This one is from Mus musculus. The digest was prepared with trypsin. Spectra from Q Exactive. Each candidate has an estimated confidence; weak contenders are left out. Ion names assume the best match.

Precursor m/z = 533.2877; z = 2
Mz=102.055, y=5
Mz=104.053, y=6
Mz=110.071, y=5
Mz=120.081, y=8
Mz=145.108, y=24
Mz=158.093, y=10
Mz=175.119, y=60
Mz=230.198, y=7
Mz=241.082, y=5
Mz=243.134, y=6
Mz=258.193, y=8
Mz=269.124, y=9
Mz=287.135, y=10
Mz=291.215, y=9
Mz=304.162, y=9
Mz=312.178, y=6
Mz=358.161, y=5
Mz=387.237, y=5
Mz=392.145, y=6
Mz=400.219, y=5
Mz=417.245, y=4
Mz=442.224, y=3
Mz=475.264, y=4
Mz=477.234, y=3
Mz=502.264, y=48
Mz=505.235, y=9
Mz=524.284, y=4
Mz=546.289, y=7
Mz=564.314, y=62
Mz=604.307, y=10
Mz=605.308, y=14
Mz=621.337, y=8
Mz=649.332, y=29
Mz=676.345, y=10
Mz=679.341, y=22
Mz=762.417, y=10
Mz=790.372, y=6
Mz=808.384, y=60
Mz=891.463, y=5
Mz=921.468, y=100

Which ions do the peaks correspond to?
175.119 is y1 +R | 304.162 is y2 +E | 417.245 is y3 +L | 564.314 is y4 +F | 679.341 is y5 +D | 808.384 is y6 +E | 258.193 is b1 +(+144.10)-I | 387.237 is b2 +E | 502.264 is b3 +D | 649.332 is b4 +F | 762.417 is b5 +L | 891.463 is b6 +E | 158.093 is y1-NH3 | 287.135 is y2-NH3 | 400.219 is y3-NH3 | 790.372 is y6-H2O | 230.198 is a1 | 621.337 is a4 | 524.284 is precursor-H2O++ | 243.134 is LE internal | 392.145 is EDF internal | 102.055 is imm(E) | 120.081 is imm(F) | 145.108 is cleaved tag

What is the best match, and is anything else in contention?
(+144.10)-IEDFLER - secure

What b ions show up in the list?
b1, b2, b3, b4, b5 and b6.